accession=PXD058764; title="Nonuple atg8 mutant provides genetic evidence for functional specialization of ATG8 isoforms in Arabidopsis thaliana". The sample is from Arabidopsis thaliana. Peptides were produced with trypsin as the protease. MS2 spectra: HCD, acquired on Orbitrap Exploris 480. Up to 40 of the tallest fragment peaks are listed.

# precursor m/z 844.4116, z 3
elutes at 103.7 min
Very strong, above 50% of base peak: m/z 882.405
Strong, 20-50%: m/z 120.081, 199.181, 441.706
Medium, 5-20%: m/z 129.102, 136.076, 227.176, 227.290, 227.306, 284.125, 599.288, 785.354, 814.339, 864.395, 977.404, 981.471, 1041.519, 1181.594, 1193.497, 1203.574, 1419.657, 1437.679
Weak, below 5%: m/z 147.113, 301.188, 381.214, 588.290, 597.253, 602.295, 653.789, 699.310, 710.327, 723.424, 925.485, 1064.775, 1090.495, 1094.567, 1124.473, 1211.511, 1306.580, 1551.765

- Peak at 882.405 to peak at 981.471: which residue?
  Taking the difference yields 99.066, in agreement with valine (V), residue mass 99.068.

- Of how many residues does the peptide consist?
  The peptide has 22 residues.

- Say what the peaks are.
  y1 147.113 | y3 381.214 | y5 599.288 | y7 785.354 | y8 882.405 | y8^2 441.706 | y9 981.471 | y10 1094.567 | y11 1181.594 | b2 227.176 | b6 723.424 | b8 925.485 | b10 1203.574 | b10^2 602.295 | b12 1437.679 | y1-H2O 129.102 | y6-H2O 710.327 | y8-H2O 864.395 | b12-H2O 1419.657 | a2 199.181 | internal PGE 284.125 | internal PVHYSD 699.310 | imm F 120.081 | imm Y 136.076

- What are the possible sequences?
  ILPVHYSDN(deam)YFSLVPGESMSFK
P(correct): 95%
Also possible: -

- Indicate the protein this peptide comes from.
  Mannosylglycoprotein endo-beta-mannosidase (EBM, Q75W54), residues 893 to 914; number of other genes with the same peptide: 2.

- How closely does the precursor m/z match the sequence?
  Against the calculated m/z of 844.4103, the error is +1.6 ppm.

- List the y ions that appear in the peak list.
  y1, y3, y5, y7, y8, y9, y10 and y11.